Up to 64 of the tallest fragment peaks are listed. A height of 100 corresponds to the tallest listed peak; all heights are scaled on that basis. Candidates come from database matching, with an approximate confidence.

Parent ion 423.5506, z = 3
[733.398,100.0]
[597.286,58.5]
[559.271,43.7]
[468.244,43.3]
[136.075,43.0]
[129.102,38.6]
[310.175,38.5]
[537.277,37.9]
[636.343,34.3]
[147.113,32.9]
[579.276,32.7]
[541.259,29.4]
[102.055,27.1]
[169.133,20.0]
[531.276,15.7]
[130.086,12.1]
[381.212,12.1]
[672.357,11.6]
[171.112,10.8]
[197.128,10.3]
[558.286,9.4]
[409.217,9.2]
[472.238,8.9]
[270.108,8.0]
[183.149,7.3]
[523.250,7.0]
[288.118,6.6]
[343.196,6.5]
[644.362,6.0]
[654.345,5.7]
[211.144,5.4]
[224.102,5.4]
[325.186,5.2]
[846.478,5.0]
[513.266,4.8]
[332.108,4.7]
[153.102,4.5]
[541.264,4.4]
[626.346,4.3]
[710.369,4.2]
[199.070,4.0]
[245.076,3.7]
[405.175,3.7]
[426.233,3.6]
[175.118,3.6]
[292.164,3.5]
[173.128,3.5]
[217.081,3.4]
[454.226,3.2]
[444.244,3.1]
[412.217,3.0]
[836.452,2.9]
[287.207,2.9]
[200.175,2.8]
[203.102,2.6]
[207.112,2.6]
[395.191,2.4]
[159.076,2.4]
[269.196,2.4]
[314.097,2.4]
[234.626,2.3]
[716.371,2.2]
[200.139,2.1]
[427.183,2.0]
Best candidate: KVDESIESAYK (confidence 99%)
Modified residues: none
Elemental formula: C55H89N13O21
Error: +0.3 ppm
Backbone bonds with an ion: 8 of 10
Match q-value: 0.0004
Neutral mass: 1267.630 Da
Residues the ladder does not order: K1-D3
Annotated peaks: y5+ 597.286, b5+ 559.271, y4+ 468.244, imm Y 136.075, y1-H2O+ 129.102, y2+ 310.175, y1+ 147.113, y5-H2O+ 579.276, imm E 102.055, a5+ 531.276, y1-NH3+ 130.086, y3+ 381.212, b6+ 672.357, b4+ 472.238, int(ESA-H2O) 270.108, int(ESA) 288.118, b3+ 343.196, a6+ 644.362, b6-H2O+ 654.345, b2-NH3+ 211.144, b3-H2O+ 325.186, int(DES) 332.108, b5-H2O+ 541.264, y6+ 710.369, int(ES-H2O) 199.070, int(DE) 245.076, y2-H2O+ 292.164, int(ES) 217.081, b4-H2O+ 454.226, a4+ 444.244, a2+ 200.175, int(SA) 159.076, int(DES-H2O) 314.097, y4++ 234.626

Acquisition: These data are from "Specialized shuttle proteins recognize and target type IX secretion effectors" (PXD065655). This sample is of Flavobacterium johnsoniae origin. Sample details: strain: CJ1827 (streptomycin-resistant derivative of ATCC 17061); material: cell lysate; medium: Casitone Yeast Extract (CYE); extract: anti-GFP co-immunoprecipitation after DSSO cross-linking. The sample was digested using trypsin. Source instrument: Q Exactive Plus. Processing: isotope clusters collapsed and converted to charge 1; other peaks left as measured.